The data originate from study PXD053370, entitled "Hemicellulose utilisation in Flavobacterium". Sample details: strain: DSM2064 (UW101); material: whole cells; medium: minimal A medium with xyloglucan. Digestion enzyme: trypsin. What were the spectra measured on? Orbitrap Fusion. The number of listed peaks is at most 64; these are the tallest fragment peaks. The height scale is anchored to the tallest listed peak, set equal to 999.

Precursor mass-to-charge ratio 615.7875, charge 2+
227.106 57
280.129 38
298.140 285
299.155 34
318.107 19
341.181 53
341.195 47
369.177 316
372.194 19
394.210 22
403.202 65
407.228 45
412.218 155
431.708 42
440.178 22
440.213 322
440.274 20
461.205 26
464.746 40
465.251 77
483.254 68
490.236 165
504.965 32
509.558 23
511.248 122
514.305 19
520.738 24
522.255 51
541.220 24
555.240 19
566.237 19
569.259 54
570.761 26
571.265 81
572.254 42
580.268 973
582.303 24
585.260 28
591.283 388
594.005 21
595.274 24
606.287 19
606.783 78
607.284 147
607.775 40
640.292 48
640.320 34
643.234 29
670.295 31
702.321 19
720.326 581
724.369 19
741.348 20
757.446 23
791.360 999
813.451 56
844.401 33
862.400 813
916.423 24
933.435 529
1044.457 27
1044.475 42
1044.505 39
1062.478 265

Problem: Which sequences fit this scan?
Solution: APEAAAETSNGGR (99%)

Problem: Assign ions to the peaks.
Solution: b3-H2O = 280.129 | b3 = 298.140 | a4 = 341.181 | b4 = 369.177 | y4 = 403.202 | a5 = 412.218 | y9(2+) = 431.708 | b5 = 440.213 | a6 = 483.254 | y5 = 490.236 | b6 = 511.248 | int(PEAAAE) = 569.259 | y12-H2O(2+) = 571.265 | y12(2+) = 580.268 | y6 = 591.283 | prec-H2O(2+) = 606.783 | b7 = 640.292 | y7-H2O = 702.321 | y7 = 720.326 | b8 = 741.348 | y8 = 791.360 | y9 = 862.400 | y10 = 933.435 | y11-H2O = 1044.475 | y11 = 1062.478